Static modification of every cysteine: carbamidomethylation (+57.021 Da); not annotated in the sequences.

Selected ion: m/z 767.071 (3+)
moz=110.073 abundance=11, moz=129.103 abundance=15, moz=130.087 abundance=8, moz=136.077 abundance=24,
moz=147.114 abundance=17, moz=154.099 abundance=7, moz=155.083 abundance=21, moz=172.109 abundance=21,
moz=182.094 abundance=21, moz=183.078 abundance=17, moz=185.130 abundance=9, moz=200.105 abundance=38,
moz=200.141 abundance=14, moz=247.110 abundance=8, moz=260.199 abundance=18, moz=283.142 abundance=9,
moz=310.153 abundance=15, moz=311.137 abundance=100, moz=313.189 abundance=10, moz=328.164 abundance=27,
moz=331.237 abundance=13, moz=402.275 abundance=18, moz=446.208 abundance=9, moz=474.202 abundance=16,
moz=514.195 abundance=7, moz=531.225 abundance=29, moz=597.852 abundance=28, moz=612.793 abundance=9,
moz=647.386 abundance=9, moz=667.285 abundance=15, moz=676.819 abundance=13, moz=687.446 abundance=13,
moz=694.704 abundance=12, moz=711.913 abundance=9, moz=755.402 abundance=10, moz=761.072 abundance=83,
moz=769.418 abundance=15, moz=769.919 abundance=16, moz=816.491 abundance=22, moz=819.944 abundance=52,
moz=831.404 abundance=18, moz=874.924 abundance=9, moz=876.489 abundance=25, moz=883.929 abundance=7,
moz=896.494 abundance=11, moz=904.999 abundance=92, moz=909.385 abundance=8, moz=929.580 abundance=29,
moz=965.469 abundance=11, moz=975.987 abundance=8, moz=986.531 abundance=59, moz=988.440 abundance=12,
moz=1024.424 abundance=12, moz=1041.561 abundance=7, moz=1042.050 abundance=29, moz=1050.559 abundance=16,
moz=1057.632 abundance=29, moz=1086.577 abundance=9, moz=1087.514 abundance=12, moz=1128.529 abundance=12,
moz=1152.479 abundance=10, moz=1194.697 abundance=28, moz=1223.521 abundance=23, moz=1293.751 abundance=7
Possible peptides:
  QAQYGLTDEVHQLEATIAALK, 0.99
Modified residues: none; Chemical formula: C101H163N27O34; Intensity explained: 82%; Backbone bonds with an ion: 17 of 20; Species: Homo sapiens; Observed mass: 2298.191 Da; Stretches of unproven order: Q1-A2, A15-I17
Fragment assignments:
  110.07 immonium H
  129.10 y1-H2O
  130.09 y1-NH3
  136.08 immonium Y
  147.11 y1
  172.11 a2
  182.09 b2-H2O
  183.08 b2-NH3
  185.13 IA internal
  200.11 b2
  260.20 y2
  310.15 b3-H2O
  311.14 b3-NH3
  328.16 b3
  331.24 y3
  402.28 y4
  474.20 b4-NH3
  531.23 b5-NH3
  597.85 y11++
  612.79 b11-H2O++
  647.39 y12++
  676.82 b12-H2O++
  687.45 y7
  711.91 y13++
  761.07 parent-H2O+++
  769.42 y14++
  769.92 y14++ isotope
  816.49 y8
  819.94 y15++
  876.49 y16++
  883.93 b16-H2O++
  896.49 y17-NH3++
  905.00 y17++
  929.58 y9
  975.99 b18-H2O++
  986.53 y18++
  988.44 b9-H2O
  1041.56 y19-H2O++
  1042.05 y19-NH3++
  1050.56 y19++
  1057.63 y10
  1087.51 b10-H2O
  1194.70 y11
  1293.75 y12

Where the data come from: The sample was obtained from Homo sapiens. The spectra were recorded with HCD fragmentation.